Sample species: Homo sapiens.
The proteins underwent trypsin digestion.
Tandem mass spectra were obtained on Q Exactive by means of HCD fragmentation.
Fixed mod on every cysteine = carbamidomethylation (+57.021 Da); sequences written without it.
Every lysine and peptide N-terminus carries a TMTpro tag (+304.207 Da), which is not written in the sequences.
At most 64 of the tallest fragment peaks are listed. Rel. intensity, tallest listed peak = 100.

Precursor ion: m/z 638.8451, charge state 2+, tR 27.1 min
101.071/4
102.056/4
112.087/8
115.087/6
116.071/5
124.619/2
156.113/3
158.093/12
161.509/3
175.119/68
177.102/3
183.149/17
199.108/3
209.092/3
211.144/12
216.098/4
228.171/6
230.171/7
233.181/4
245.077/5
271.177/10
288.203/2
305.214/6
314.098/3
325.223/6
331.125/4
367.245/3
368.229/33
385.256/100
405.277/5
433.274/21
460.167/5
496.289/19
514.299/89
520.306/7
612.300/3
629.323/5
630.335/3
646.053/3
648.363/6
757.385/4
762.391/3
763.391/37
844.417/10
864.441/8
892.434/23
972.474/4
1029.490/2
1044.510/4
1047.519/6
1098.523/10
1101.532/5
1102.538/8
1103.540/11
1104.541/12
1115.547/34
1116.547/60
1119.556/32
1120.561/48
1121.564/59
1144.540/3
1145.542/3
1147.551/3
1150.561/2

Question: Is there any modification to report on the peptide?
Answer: No, there is none to report.

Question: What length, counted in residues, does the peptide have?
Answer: 8 residues.

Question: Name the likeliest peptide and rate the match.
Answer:
#1 QSQDEPLR | 99%

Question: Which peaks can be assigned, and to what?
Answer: {"immonium Q": 101.071, "immonium E": 102.056, "immonium R-NH3": 112.087, "y1-NH3": 158.093, "y1": 175.119, "internal PL-CO": 183.149, "internal PL": 211.144, "internal SQ": 216.098, "internal DE": 245.077, "y2-NH3": 271.177, "y2": 288.203, "whole tag": 305.214, "internal SQD": 331.125, "y3-H2O": 367.245, "y3-NH3": 368.229, "y3": 385.256, "a1": 405.277, "b1": 433.274, "internal SQDE": 460.167, "y4-H2O": 496.289, "y4": 514.299, "b2": 520.306, "y5-NH3": 612.300, "y5": 629.323, "parent-NH3 2+": 630.335, "b3": 648.363, "y6": 757.385, "b4": 763.391, "y7": 844.417, "a5": 864.441, "b5": 892.434}

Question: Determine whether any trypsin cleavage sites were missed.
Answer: Zero missed sites.